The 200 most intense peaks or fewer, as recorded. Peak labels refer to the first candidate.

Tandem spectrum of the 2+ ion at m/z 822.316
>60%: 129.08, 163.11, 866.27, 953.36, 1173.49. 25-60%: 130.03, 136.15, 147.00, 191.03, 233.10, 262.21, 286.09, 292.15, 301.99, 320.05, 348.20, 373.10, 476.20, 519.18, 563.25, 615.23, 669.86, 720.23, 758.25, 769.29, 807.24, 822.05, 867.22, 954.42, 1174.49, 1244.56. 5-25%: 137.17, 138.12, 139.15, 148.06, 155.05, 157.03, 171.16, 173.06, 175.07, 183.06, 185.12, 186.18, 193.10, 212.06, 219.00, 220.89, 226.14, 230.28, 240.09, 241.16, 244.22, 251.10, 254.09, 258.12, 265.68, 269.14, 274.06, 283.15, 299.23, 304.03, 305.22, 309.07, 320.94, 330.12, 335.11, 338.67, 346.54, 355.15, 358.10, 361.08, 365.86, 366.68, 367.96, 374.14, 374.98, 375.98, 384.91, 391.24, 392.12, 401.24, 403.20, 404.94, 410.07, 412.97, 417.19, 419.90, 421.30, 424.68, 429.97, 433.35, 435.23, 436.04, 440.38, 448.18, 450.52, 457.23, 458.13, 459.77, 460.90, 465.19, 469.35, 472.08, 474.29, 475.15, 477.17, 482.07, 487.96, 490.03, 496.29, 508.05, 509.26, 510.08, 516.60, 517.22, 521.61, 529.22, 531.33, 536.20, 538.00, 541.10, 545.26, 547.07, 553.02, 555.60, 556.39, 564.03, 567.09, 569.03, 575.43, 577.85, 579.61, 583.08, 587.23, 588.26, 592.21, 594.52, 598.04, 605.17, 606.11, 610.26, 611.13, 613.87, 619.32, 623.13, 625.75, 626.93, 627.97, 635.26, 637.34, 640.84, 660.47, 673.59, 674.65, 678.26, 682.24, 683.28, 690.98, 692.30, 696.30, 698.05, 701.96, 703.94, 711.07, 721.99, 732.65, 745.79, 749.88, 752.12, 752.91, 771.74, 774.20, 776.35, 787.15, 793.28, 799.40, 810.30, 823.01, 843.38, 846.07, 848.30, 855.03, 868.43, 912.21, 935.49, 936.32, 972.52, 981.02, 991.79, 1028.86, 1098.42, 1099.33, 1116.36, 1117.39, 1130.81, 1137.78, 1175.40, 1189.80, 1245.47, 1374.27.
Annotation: y(1) at 147.00, y(2) at 262.21, y(4) at 519.18, y(5) at 682.24, y(6) at 769.29, y(7) at 866.27, y(8) at 953.36, y(9) at 1116.36, y(10) at 1173.49, y(11) at 1244.56, y(1)-H2O at 129.08, b(3)-H3PO4 at 301.99, b(4)-H3PO4 at 373.10, b(5)-H3PO4 at 429.97, immonium Y at 136.15, y(7)+i at 867.22, y(8)+i at 954.42, y(10)+i at 1174.49, y(11)+i at 1245.47
Candidates:
  S(ph)CEAGYSPSYKEDK	0.99
Formula: C66H99N16O29PS
Calculated monoisotopic mass: 1642.6222 Da
Protein: Cathepsin B (Ctsb, P10605)
Organism: Mus musculus
Measured neutral mass: 1642.617 Da

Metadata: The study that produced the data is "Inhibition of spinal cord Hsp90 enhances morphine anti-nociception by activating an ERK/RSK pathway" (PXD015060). Organism(s): Mus musculus. Conditions of this sample: material: spinal cord lysate; extract: SDS-PAGE gel slice, in-gel trypsin digest. Note that the instrument was Orbitrap Fusion Lumos. Fragment tolerance: 0.5 m/z.